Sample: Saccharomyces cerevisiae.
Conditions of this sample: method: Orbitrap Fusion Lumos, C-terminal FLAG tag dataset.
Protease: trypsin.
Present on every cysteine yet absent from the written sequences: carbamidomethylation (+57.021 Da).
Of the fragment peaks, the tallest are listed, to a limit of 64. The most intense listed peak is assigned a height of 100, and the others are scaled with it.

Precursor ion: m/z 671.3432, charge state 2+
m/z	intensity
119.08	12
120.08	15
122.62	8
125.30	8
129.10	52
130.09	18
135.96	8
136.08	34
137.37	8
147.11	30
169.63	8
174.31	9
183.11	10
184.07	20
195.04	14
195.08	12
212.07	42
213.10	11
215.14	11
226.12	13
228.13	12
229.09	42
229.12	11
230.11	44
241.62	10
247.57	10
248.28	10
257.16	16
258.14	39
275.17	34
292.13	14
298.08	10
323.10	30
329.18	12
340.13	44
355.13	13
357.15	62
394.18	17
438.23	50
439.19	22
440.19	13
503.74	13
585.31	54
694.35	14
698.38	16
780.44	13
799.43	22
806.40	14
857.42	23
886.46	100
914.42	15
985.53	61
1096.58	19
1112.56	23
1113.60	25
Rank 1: NNQVSTLFYQK
Conf.: 99%
Calculated monoisotopic mass: 1340.6725 Da | Error: -0.5 ppm | Backbone bonds with an ion: 9 of 10 | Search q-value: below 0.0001 | Protein: E3 ubiquitin-protein ligase listerin (RKR1, Q04781) | Position in protein: 1144-1154 | Stretches of unproven order: none
Annotated peaks: 147.11 is y1+; 275.17 is y2+; 438.23 is y3+; 585.31 is y4+; 698.38 is y5+; 799.43 is y6+; 886.46 is y7+; 985.53 is y8+; 229.09 is b2+; 357.15 is b3+; 129.10 is y1-H2O+; 130.09 is y1-NH3+; 257.16 is y2-H2O+; 258.14 is y2-NH3+; 1096.58 is y9-NH3+; 212.07 is b2-NH3+; 340.13 is b3-NH3+; 439.19 is b4-NH3+; 228.13 is int. QV; 292.13 is int. YQ; 120.08 is immonium F; 136.08 is immonium Y